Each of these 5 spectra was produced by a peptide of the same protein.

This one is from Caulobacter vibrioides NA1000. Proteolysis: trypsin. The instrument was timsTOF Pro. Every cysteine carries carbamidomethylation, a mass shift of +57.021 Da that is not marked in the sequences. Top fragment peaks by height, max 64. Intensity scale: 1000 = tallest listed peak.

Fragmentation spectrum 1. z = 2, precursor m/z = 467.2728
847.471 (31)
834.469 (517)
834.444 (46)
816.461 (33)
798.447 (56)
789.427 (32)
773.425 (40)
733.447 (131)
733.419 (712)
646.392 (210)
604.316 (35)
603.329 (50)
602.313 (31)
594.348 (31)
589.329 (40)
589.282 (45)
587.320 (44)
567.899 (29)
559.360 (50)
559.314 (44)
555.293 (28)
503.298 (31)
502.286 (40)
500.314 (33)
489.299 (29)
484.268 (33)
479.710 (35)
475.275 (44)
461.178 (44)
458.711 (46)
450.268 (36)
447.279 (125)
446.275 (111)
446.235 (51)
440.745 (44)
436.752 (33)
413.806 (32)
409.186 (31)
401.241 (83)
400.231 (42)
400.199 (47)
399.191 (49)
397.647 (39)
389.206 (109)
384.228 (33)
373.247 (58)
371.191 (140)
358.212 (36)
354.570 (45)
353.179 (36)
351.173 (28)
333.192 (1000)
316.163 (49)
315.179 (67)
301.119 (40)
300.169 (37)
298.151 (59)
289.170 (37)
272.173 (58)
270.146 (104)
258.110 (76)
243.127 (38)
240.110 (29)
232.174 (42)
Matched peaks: b3-18 = 270.146 | IW-28 internal = 272.173 | IW internal = 300.169 | y2-18 = 315.179 | y2-17 = 316.163 | y2 = 333.192 | y6-18^2 = 358.212 | SSLI internal = 401.241 | y3 = 446.275 | y4 = 559.360 | y5 = 646.392 | y6 = 733.419 | y7-18 = 816.461 | y7 = 834.469
Best candidate: VTSSLIWK - near certain

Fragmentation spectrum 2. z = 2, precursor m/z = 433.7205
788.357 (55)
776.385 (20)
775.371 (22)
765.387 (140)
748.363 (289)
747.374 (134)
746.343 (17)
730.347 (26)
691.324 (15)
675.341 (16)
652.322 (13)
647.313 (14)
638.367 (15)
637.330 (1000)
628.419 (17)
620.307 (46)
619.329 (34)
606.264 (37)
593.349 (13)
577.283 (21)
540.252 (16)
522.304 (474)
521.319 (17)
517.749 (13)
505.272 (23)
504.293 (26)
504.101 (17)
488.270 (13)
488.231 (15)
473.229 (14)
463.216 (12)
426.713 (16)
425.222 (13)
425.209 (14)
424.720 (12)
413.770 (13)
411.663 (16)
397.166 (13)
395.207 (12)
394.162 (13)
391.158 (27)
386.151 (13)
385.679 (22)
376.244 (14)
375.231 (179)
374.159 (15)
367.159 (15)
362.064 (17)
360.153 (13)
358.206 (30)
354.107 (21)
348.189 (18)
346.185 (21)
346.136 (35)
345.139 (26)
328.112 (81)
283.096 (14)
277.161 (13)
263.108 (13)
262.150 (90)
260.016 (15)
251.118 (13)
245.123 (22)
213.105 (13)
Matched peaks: y2-17 = 245.123 | y2 = 262.150 | b3-17 = 328.112 | b3 = 345.139 | FIS internal = 348.189 | y3-17 = 358.206 | y3 = 375.231 | QDF internal = 391.158 | parent-18^2 = 424.720 | parent-17^2 = 425.209 | parent-18^2 isotope = 425.222 | DFIS internal = 463.216 | y4-18 = 504.293 | y4-17 = 505.272 | y4 = 522.304 | y5-17 = 620.307 | y5 = 637.330 | y6-18 = 747.374 | y6-17 = 748.363 | y6 = 765.387
Best candidate: TQDFISR - near certain

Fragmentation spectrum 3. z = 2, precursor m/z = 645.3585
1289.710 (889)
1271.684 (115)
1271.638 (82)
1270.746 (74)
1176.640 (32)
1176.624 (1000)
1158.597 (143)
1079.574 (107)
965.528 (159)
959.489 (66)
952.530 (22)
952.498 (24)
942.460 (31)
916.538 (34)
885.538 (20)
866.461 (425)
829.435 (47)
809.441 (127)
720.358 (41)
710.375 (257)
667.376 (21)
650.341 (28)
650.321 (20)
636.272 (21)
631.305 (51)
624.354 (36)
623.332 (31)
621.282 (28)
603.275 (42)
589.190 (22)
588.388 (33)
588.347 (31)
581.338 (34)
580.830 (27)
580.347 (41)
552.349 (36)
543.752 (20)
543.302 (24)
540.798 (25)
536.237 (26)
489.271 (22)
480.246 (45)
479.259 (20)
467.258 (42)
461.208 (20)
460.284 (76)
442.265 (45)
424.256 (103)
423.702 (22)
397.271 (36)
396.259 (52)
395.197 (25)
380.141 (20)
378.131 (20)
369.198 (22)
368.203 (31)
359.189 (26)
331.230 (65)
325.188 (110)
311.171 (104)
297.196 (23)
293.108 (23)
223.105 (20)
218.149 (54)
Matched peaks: y2 = 218.149 | a3 = 297.196 | PNV internal = 311.171 | b3 = 325.188 | y3 = 331.230 | a4 = 396.259 | b4 = 424.256 | y4-18 = 442.265 | y4 = 460.284 | PNVGV internal = 467.258 | a6 = 552.349 | b6 = 580.347 | y5 = 623.332 | b7-17 = 650.341 | b7 = 667.376 | y6 = 710.375 | y7 = 809.441 | y8 = 866.461 | b9-17 = 942.460 | b9 = 959.489 | y9 = 965.528 | y10 = 1079.574 | y11-18 = 1158.597 | y11 = 1176.624 | parent = 1289.710
Best candidate: LPNVGVSYELAK - near certain

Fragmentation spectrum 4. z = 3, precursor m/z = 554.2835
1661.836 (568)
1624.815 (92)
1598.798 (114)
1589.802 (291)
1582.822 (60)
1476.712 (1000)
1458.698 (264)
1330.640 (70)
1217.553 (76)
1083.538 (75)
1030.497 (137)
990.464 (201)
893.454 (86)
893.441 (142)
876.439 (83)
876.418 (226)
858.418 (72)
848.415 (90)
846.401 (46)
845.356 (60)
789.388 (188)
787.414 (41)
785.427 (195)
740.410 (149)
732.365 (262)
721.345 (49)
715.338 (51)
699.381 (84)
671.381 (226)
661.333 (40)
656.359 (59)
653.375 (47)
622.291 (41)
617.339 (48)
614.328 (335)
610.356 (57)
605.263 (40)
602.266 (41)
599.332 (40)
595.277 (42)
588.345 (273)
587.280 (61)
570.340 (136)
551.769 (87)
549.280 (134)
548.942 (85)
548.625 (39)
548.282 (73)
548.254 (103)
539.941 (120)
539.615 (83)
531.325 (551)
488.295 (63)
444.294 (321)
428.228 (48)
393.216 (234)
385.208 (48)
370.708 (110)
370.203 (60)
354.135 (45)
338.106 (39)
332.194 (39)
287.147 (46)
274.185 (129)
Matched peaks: y2 = 274.185 | b3 = 332.194 | y8^2 = 393.216 | y4 = 444.294 | b4 = 488.295 | y5 = 531.325 | parent-18^3 = 548.282 | y6-18 = 570.340 | y12^2 = 587.280 | y6 = 588.345 | b5-18 = 599.332 | b5 = 617.339 | y7-18 = 653.375 | y7 = 671.381 | b6-17 = 715.338 | b6 = 732.365 | y8 = 785.427 | b7 = 789.388 | b8-18 = 858.418 | b8 = 876.418 | b9 = 990.464 | b12 = 1217.553 | y14-18 = 1458.698 | y14 = 1476.712 | y15 = 1589.802
Best candidate: ALFREDGSNT(-18.01)GSGLVR - very likely

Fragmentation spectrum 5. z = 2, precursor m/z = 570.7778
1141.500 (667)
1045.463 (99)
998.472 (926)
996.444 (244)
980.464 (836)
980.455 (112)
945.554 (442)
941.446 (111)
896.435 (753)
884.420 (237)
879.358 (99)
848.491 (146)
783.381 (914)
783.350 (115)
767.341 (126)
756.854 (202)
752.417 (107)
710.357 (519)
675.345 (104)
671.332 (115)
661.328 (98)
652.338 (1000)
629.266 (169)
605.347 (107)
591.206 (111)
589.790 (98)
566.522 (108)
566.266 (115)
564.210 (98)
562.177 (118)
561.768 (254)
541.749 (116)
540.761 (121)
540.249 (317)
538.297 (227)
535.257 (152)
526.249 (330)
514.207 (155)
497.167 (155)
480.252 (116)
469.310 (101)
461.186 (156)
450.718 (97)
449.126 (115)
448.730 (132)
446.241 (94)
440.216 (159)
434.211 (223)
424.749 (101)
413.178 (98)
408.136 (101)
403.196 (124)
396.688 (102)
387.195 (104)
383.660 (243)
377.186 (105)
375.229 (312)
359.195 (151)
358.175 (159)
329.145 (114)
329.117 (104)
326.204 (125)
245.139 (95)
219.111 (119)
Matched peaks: b5 = 358.175 | y3 = 375.229 | y7-17^2 = 434.211 | y10-18^2 = 526.249 | y10^2 = 535.257 | y4 = 538.297 | parent-18^2 = 561.768 | y5 = 652.338 | y6 = 783.381 | y7 = 884.420 | y8 = 941.446 | y9-18 = 980.464 | y9 = 998.472
Best candidate: AAGGTMNYVTR - near certain

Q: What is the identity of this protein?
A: TonB-dependent receptor (CCNA_00210, A0A0H3C4Q2).

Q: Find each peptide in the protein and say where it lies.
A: TQDFISR (63-69), AAGGTMNYVTR (158-168), ALFREDGSNTGSGLVR (341-356), VTSSLIWK (391-398), LPNVGVSYELAK (553-564).

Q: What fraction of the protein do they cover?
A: 54 of 803 residues covered (7%).